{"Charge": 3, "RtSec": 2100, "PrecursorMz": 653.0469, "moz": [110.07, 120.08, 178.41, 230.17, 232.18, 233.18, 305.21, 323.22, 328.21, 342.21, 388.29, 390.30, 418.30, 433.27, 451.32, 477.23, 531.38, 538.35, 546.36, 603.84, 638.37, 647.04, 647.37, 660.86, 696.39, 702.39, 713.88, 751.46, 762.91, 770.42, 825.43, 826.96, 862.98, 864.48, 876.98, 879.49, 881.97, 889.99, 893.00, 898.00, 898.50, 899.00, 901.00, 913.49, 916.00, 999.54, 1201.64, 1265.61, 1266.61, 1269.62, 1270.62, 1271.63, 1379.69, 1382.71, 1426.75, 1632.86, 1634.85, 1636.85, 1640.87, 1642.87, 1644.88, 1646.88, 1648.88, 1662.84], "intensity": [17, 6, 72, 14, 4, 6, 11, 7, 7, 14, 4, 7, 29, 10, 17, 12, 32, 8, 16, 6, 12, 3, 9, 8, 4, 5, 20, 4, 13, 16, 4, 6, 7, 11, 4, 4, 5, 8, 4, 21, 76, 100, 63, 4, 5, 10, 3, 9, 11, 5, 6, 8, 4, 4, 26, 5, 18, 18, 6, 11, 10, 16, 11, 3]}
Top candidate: [+304.2071]-LLPQTTPENVSK[+304.2071], carrying a sodium ion in place of a proton (+21.982 Da) at an undetermined site (very likely, 90%)
Neutral mass: 1956.119 Da
Assignments:
305.21,whole tag
390.30,a1
418.30,b1
451.32,y1
531.38,b2
538.35,y2
647.04,precursor-H2O^3+
647.37,precursor-NH3^3+
713.88,y10^2+
751.46,y4
770.42,y11^2+
999.54,y6
1201.64,y8
1426.75,y10

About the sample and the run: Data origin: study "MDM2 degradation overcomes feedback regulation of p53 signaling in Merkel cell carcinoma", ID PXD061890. Derived from Homo sapiens. Protease for the digest: trypsin. The mass spectrometer used was Orbitrap Fusion Lumos, with HCD as the fragmentation method.